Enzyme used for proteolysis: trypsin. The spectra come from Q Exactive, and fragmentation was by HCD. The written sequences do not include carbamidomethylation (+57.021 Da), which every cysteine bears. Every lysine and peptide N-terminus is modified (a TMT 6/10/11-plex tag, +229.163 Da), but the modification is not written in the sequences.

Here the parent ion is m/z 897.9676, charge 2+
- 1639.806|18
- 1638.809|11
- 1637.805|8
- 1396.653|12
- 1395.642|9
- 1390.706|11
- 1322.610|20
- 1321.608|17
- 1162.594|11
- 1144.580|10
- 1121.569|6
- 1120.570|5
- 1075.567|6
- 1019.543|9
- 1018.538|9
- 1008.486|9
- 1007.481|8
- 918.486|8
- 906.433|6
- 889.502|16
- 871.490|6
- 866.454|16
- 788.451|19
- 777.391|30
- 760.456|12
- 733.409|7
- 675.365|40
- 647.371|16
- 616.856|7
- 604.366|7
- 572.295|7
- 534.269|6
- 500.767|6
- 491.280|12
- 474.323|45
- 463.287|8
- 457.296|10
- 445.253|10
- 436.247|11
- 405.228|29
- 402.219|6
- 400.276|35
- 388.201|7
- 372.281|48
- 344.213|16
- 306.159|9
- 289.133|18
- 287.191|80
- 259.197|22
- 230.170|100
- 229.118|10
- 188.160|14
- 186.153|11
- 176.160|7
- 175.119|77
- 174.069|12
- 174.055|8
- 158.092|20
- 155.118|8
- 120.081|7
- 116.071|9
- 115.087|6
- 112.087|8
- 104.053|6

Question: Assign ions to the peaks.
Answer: 175.119 [y1], 306.159 [y2], 405.228 [y3], 534.269 [y4], 777.391 [y7], 906.433 [y8], 1007.481 [y9], 1120.570 [y10], 287.191 [b1], 400.276 [b2], 457.296 [b3], 675.365 [b4], 788.451 [b5], 889.502 [b6], 1018.538 [b7], 1075.567 [b8], 1162.594 [b9], 1390.706 [b11], 158.092 [y1-NH3], 289.133 [y2-NH3], 388.201 [y3-NH3], 1321.608 [y11-NH3], 871.490 [b6-H2O], 1144.580 [b9-H2O], 259.197 [a1], 372.281 [a2], 647.371 [a4], 760.456 [a5], 229.118 [int VE], 104.053 [imm. M], 112.087 [imm. R-NH3], 230.170 [cleaved tag], 1008.486 [y9 isotope], 1019.543 [b7 isotope], 1121.569 [y10 isotope], 1322.610 [y11-NH3 isotope]

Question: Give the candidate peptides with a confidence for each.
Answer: GIGW[Dioxidation]LTEGSVEVMR [probable]

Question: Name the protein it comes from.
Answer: Nebulin (Neb, A0A571BF58), residues 4360 to 4373.

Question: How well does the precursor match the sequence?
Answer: Calculated m/z 897.9665 implies an error of +1.2 ppm.